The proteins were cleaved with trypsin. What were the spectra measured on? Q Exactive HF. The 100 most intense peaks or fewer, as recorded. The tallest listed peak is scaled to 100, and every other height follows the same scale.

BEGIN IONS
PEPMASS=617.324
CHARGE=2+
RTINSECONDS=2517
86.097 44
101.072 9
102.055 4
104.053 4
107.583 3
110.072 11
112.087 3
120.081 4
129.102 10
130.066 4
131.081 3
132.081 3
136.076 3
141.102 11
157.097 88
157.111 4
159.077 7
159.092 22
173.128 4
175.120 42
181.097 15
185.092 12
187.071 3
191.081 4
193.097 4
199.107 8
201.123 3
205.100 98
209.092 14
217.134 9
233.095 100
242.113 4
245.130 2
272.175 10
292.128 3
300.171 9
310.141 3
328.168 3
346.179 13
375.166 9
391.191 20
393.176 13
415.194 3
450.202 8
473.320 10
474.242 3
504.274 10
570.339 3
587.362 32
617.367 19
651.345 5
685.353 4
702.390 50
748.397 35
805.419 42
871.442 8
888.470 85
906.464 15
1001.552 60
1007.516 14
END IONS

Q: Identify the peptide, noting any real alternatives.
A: TMLWDNGLKR, very high

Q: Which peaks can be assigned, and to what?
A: 86.097 L/I immonium, 104.053 M immonium, 112.087 R-NH3 immonium, 159.092 W immonium, 175.120 y1, 205.100 a2, 233.095 b2, 245.130 int ML, 272.175 int LW-CO, 300.171 int LW, 328.168 b3-H2O, 346.179 b3, 415.194 int LWD, 473.320 y4, 570.339 y5-NH3, 587.362 y5, 702.390 y6, 871.442 y7-NH3, 888.470 y7, 1001.552 y8